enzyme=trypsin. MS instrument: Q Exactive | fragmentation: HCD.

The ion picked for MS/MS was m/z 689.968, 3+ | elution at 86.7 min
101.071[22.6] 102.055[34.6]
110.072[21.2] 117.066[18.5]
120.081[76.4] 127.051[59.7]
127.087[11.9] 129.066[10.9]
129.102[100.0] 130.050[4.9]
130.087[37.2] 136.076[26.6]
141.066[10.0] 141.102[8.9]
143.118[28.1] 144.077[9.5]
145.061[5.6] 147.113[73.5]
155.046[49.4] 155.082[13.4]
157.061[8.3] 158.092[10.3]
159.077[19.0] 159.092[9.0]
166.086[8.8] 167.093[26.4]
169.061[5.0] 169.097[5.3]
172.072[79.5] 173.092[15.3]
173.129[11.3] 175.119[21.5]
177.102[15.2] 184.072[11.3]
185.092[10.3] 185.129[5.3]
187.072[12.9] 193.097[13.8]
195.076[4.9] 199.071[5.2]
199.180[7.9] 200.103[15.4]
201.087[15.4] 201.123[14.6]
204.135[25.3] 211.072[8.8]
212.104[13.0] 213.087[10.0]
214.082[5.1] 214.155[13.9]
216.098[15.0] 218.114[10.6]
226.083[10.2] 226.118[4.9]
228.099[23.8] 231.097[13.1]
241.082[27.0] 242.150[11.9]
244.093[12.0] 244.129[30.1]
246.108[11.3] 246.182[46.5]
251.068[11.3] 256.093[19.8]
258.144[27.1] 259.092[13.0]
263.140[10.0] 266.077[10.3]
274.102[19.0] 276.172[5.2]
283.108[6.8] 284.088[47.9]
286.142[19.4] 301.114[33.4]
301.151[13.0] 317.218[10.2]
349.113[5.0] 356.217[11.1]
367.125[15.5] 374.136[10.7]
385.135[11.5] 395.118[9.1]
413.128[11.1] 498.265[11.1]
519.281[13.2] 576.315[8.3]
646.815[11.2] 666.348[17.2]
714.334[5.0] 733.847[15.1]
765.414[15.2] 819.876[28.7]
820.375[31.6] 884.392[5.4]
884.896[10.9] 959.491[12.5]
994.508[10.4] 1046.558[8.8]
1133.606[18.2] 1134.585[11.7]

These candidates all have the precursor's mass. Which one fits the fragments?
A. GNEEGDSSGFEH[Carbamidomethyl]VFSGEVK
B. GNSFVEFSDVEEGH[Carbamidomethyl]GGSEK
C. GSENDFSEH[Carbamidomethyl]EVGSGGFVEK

Choice A (GNEEGDSSGFEH[Carbamidomethyl]VFSGEVK). The number of matched b and y ions is 12 for A, 2 for B and 3 for C.

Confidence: 90%
Peak assignments: {"129.102": "y1-H2O", "172.072": "b2", "120.081": "Imm-F", "147.113": "y1", "155.046": "b2-NH3", "284.088": "b3-NH3", "246.182": "y2", "130.087": "y1-NH3", "102.055": "Imm-E", "301.114": "b3", "820.375": "y15++ iso1", "819.876": "y15++", "110.072": "Imm-H", "256.093": "internal SGE-H2O", "286.142": "internal GEV", "274.102": "internal SGE", "666.348": "y6", "765.414": "y7", "733.847": "y13++", "519.281": "y5", "959.491": "y8", "646.815": "y11++", "413.128": "b4-NH3", "884.896": "y16++ iso1", "144.077": "a2", "283.108": "b3-H2O", "884.392": "y16++"}